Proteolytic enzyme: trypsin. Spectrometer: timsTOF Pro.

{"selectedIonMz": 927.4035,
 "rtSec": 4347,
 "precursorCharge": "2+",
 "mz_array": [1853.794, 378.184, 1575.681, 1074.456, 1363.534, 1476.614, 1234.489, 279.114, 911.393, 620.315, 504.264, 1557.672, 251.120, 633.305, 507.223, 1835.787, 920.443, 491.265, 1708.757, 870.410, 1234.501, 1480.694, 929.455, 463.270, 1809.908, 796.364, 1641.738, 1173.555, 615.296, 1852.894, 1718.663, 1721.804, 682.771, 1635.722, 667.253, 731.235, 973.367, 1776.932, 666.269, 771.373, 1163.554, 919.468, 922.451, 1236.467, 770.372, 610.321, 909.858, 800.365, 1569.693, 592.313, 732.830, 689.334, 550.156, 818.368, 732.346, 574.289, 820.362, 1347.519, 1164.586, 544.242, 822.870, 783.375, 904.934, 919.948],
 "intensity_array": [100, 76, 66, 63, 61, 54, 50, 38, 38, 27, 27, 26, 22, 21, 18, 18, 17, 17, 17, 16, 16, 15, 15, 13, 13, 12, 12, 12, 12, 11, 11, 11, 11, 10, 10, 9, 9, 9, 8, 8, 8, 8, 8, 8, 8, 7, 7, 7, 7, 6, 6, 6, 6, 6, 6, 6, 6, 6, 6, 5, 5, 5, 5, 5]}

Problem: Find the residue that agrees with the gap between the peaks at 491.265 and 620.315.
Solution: Observed 129.050, residue mass 129.043, matched to glutamate (E).

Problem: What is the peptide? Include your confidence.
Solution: FMVIEC[+57.0215]YDYEEIDK 0.99

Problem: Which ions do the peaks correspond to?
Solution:
a2	251.120
b2	279.114
b3	378.184
a4	463.270
b4	491.265
y4	504.264
a5	592.313
y5-H2O	615.296
b5	620.315
y5	633.305
y6	796.364
y7	911.393
y8	1074.456
y9	1234.489
y10	1363.534
y11	1476.614
y12-H2O	1557.672
y12	1575.681
parent	1853.794

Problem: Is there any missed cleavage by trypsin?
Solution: Zero.

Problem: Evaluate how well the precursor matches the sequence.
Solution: Theoretical m/z 927.4022; mass error +1.4 ppm.

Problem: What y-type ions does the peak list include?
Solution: y4, y5, y6, y7, y8, y9, y10, y11 and y12.

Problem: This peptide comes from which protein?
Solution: Amino acid transporter heavy chain SLC3A1 (slc3a1, A0A6P6L9A6, Carassius auratus), residues 371 to 384; number of other genes with the same peptide: 4.